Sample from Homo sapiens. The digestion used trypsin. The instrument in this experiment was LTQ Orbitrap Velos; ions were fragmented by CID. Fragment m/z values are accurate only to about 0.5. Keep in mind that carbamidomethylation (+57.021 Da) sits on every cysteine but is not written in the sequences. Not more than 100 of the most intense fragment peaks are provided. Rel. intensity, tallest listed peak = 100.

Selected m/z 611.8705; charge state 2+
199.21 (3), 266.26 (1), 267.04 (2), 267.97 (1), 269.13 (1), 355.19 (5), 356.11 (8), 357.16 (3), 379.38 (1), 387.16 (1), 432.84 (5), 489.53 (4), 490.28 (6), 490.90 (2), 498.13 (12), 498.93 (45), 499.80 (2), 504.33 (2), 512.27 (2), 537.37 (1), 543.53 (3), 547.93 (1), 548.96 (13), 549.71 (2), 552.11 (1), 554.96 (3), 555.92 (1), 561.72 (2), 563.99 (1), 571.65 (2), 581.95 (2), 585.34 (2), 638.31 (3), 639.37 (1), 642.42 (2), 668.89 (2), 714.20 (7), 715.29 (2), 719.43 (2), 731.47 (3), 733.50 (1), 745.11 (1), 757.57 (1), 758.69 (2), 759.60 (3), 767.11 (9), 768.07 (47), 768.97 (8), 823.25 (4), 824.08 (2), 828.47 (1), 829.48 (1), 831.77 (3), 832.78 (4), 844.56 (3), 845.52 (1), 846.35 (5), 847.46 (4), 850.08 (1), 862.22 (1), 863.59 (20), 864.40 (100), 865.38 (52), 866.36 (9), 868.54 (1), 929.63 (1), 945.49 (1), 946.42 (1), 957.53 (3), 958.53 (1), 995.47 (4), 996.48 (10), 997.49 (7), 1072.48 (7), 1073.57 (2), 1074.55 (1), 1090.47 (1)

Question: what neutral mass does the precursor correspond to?
Multiplying (m/z − 1.00728) by 2 gives a neutral mass of 1221.726 Da.

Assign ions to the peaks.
{"638.31": "y5", "767.11": "y6", "864.40": "y7", "432.84": "y7²⁺", "996.48": "y8", "498.93": "y8²⁺", "844.56": "b7", "957.53": "b8", "1072.48": "b9", "846.35": "y7-H2O", "199.21": "a2", "639.37": "y5 iso1", "845.52": "b7 iso1", "865.38": "y7 iso1", "958.53": "b8 iso1", "997.49": "y8 iso1", "1073.57": "b9 iso1"}

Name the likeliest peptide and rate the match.
LLK[Label:2H(4)]PECVLDK[Label:2H(4)]
ID confidence: 99%
Alternatives: n/a

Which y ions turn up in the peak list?
y5, y6, y7 and y8.

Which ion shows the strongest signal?
The ion y7 gives the peak at m/z 864.40; it corresponds to the last 7 residues (PECVLDK), charge 1+.

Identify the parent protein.
Stalled ribosome sensor GCN1 (GCN1, Q92616), residues 927 to 936.